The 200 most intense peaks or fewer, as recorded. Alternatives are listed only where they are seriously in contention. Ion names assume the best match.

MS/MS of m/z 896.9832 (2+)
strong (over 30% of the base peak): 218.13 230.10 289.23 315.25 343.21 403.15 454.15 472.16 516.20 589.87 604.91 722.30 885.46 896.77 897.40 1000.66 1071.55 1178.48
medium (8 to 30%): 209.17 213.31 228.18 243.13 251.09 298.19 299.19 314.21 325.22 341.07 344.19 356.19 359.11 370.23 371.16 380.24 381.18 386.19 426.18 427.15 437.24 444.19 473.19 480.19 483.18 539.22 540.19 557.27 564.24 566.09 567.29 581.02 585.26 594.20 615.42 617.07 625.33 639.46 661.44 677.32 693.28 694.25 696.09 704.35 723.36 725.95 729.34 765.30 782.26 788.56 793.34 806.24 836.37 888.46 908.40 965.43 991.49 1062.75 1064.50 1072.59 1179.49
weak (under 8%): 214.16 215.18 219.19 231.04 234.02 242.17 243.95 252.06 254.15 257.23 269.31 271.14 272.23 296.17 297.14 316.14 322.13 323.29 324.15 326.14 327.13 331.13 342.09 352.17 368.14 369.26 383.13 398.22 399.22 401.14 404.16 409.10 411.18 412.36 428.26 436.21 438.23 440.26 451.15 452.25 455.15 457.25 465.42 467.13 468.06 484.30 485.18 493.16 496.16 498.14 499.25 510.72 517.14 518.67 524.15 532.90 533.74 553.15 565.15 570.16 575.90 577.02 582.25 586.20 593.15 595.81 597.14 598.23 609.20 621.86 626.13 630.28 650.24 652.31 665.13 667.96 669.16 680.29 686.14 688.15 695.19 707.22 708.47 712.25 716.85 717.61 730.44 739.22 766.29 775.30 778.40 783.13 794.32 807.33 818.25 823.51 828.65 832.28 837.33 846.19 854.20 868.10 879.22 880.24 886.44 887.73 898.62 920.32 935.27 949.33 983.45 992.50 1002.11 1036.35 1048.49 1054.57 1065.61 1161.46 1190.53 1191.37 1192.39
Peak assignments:
230.10 → b3
472.16 → b5
1071.55 → y11
403.15 → y4
604.91 → y12++
1000.66 → y10
589.87 → b12++
885.46 → y9
722.30 → b7
516.20 → y5
218.13 → y2
289.23 → y3
454.15 → b5-H2O
343.21 → b4
1178.48 → b12
908.40 → b9
793.34 → b8
1072.59 → y11 M+1
585.26 → b6
1064.50 → b11
694.25 → a7
444.19 → a5
729.34 → y7
557.27 → a6
1179.49 → b12 M+1
725.95 → y14++
661.44 → y13++
386.19 → y4-NH3
473.19 → b5 M+1
704.35 → b7-H2O
965.43 → b10
325.22 → b4-H2O
765.30 → a8
615.42 → y6
723.36 → b7 M+1
567.29 → b6-H2O
404.16 → y4 M+1
730.44 → y7 M+1
455.15 → b5-H2O M+1
886.44 → y9 M+1
983.45 → y10-NH3
271.14 → y3-H2O
517.14 → y5 M+1
1065.61 → b11 M+1
586.20 → b6 M+1
794.32 → b8 M+1
1161.46 → b12-NH3
Ranking:
1. TGAIEIHADGVNVLNAAK, very strong, 99%
Calculated monoisotopic mass: 1791.9479 Da; Error: +2.2 ppm; Explained intensity: 49%; Cleavages seen: 14 of 17; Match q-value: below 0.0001; Protein's organism: Bacillus subtilis

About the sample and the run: The sample material stems from Bacillus subtilis subsp. subtilis NCIB 3610 = ATCC 6051 = DSM 10. The sample: strain: NCIB 3610; material: pellicle biofilm cells; time: 28 h. Digestion enzyme: trypsin. The method of fragmentation was HCD. Fragment masses are of low resolution, good to about 0.5 m/z.